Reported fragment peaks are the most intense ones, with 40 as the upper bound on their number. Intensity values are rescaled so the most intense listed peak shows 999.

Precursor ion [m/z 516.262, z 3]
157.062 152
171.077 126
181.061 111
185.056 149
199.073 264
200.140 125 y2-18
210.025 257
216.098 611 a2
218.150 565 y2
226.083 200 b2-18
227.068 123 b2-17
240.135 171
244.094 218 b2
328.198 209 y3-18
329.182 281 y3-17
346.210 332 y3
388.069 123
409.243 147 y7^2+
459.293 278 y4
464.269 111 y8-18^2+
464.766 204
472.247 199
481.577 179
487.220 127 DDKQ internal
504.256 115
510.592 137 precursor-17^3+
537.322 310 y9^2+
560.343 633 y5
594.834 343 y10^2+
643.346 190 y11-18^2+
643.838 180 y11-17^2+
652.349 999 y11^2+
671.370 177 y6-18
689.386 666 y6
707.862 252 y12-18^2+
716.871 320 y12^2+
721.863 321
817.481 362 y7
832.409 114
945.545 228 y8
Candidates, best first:
#1 NEDDKQKETIQAK: almost certain
Formula: C63H107N19O26 | Calculated monoisotopic mass: 1545.7635 Da | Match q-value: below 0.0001 | From protein: Heat shock 70 kDa protein cognate 4 (BmHSC70-4, Q8N0P2) | Organism: Bombyx mori | Observed mass: 1545.764 Da | Order taken from the database: A12-K13

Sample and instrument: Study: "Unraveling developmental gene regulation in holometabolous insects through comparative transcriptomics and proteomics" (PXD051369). Organism(s): Bombyx mori. The sample: material: whole animal; time: pupa, day 3 post-pupation; stage: pupa. The digestion used trypsin. Mass spectrometer: Orbitrap Exploris 480. Fragmentation method: HCD.